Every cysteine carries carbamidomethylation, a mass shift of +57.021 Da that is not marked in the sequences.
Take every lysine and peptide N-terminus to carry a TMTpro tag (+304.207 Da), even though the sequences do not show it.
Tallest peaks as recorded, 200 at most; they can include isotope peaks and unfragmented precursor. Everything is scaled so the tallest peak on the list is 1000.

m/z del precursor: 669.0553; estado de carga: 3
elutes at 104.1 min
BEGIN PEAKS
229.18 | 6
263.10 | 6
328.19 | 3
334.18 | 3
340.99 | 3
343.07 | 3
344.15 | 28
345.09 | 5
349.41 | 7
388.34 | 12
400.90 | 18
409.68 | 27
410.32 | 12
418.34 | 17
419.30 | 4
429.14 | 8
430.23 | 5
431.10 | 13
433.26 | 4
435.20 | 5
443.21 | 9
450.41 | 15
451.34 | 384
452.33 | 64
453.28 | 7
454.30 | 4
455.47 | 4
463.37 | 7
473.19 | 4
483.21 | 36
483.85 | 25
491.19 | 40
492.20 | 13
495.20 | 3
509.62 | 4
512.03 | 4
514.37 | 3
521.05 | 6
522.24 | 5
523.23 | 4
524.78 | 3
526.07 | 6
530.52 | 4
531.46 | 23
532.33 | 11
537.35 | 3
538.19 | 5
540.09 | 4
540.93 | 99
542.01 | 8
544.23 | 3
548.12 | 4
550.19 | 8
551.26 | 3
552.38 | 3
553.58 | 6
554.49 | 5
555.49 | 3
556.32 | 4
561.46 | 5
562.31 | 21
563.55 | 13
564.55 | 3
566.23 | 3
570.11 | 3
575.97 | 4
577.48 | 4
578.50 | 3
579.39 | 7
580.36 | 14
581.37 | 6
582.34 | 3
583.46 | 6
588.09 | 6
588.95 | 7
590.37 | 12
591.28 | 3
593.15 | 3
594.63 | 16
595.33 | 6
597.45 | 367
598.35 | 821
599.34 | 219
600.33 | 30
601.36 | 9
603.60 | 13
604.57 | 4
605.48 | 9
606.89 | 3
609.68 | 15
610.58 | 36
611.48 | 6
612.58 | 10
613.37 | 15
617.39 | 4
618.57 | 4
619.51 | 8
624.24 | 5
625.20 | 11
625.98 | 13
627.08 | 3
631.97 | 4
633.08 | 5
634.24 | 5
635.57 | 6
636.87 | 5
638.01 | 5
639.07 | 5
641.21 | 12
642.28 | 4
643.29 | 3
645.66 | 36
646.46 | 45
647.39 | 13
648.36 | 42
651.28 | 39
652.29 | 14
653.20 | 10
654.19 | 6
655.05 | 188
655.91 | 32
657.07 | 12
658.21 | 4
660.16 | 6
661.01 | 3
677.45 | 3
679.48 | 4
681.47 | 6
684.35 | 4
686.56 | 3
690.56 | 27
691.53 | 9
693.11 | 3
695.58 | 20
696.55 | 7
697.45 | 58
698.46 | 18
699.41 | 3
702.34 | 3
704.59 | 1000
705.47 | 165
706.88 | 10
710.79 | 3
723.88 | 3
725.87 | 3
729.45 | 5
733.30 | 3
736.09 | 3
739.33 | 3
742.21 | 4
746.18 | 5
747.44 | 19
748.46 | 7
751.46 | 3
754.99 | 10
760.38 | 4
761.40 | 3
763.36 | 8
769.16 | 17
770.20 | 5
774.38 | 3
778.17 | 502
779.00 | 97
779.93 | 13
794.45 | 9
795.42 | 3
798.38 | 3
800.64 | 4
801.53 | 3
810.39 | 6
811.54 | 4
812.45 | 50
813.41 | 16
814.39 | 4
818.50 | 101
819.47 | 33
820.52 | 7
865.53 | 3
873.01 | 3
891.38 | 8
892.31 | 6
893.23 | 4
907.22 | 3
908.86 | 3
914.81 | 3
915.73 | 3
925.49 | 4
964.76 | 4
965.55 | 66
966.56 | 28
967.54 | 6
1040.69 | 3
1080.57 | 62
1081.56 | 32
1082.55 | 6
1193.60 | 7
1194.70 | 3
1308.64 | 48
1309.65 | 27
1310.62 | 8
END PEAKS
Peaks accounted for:
704.59  b10 2+
598.35  y2
778.17  b11 2+
451.34  y1
597.45  b8 2+
599.34  y2 iso1
655.05  b9 2+
818.50  b5
540.93  b7 2+
965.55  b6
452.33  y1 iso1
1080.57  b7
697.45  y3
812.45  y4
1308.64  b9
646.46  b3
483.21  b6 2+
819.47  b5 iso1
1081.56  b7 iso1
966.56  b6 iso1
1309.65  b9 iso1
531.46  b2
698.46  y3 iso1
813.41  y4 iso1
647.39  b3 iso1
532.33  b2 iso1
Shortlist: {"LLDTAFDLDVFK": 0.99}
Explained intensity: 73%; Measured neutral mass: 2004.144 Da; Order not fixed by the main ion series: L1-L2, T4-A5

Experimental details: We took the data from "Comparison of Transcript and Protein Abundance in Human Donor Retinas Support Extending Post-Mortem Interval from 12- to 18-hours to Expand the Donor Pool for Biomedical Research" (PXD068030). Source organism: Homo sapiens. Sample details: material: retina (macular punch inferior to fovea); mixed in multiplex: post-mortem interval 12 h and 18 h, 7 donors; fraction: high pH fraction 31% acetonitrile. Peptides were produced with trypsin as the protease. Data were collected with CID fragmentation on Orbitrap Eclipse. Fragment masses are of low resolution, good to about 0.5 m/z.